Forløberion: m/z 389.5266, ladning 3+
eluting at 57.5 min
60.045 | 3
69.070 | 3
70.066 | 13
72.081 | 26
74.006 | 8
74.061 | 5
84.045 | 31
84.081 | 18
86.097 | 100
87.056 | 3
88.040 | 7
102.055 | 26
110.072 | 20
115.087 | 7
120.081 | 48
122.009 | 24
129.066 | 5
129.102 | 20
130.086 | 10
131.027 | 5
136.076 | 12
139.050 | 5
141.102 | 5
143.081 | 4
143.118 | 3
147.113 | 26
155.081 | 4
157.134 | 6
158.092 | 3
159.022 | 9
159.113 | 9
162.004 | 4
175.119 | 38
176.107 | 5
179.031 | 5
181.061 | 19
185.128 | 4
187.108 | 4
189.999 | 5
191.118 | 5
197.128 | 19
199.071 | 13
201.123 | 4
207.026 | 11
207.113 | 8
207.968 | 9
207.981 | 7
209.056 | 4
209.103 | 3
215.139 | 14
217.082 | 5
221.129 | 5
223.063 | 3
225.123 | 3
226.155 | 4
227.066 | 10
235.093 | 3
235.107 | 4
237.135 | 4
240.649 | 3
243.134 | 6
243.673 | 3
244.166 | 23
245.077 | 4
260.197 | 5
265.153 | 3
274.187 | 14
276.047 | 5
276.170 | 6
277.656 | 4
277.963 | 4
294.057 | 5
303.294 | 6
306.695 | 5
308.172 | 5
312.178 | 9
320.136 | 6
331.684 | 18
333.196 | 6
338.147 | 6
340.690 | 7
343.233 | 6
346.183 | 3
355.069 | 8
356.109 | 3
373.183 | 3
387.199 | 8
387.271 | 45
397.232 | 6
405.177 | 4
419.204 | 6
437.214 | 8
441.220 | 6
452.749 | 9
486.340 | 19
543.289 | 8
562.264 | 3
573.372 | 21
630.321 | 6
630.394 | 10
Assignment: EDEIEAHVPK
Match probability: 99%
Modifications: none
Elemental formula: C50H79N13O19
Theoretical neutral mass: 1165.5615 Da
Backbone bonds with an ion: 8 of 9
From protein: Protein ELYS (Ahctf1, Q8CJF7)
Position in protein: 1489-1498
Ions assigned:
86.097,immonium L/I
84.045,immonium E-H2O
102.055,a1
147.113,y1
72.081,immonium V
244.166,y2
129.102,y1-H2O
110.072,immonium H
331.684,y6-H2O²⁺
84.081,immonium K-NH3
70.066,immonium P
227.066,b2-H2O
130.086,y1-NH3
452.749,y8-H2O²⁺
437.214,internal-EAHV
88.040,immonium D
340.690,y6²⁺
338.147,internal-EAH
397.232,y7²⁺
320.136,internal-EAH-H2O
343.233,y3
276.170,y5²⁺
217.082,a2
308.172,y8³⁺
74.061,y1²⁺
226.155,y2-H2O
245.077,b2
240.649,y4²⁺
356.109,b3-H2O

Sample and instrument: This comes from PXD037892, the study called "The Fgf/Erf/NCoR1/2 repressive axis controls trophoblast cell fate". The sample derives from Mus musculus. Recorded for this sample: strain: TSGFP trophoblast stem cell line; material: trophoblast stem cells; genotype: Tbl1x-3xFlag overexpression; treatment: PD0325901; dose: 3 µM; extract: anti-FLAG co-immunoprecipitation of nuclear extract, on-bead digest; method: Q Exactive HF. Proteins were cut into peptides with trypsin. Fragmentation method: HCD.